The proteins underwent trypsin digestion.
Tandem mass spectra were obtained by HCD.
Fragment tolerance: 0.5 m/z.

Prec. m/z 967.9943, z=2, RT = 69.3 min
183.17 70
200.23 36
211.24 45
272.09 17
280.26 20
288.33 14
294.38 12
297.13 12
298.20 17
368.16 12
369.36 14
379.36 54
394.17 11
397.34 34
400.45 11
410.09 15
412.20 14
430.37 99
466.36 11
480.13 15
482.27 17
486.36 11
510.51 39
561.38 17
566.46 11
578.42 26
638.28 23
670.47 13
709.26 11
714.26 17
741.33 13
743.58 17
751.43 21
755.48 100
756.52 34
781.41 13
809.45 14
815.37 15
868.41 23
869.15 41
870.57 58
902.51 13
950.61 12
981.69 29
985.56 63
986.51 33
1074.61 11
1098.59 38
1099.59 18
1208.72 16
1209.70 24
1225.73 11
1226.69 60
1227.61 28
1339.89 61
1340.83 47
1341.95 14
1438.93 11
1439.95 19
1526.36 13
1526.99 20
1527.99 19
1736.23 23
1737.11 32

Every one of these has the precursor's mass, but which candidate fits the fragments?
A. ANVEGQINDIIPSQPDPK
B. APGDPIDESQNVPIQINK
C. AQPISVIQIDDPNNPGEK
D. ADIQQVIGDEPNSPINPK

C - AQPISVIQIDDPNNPGEK.

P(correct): 99%
Annotated peaks:
y4: 430.37
y7: 755.48
y8: 870.57
y9: 985.56
y10: 1098.59
y11: 1226.69
y12: 1339.89
y12++: 670.47
y13: 1438.93
b2: 200.23
b3: 297.13
b9: 950.61
y11-H2O: 1208.72
y11-NH3: 1209.70
b2-NH3: 183.17
b3-NH3: 280.26
b6-H2O: 578.42
y7 isotope: 756.52
y9 isotope: 986.51
y10 isotope: 1099.59
y11 isotope: 1227.61
y12 isotope: 1340.83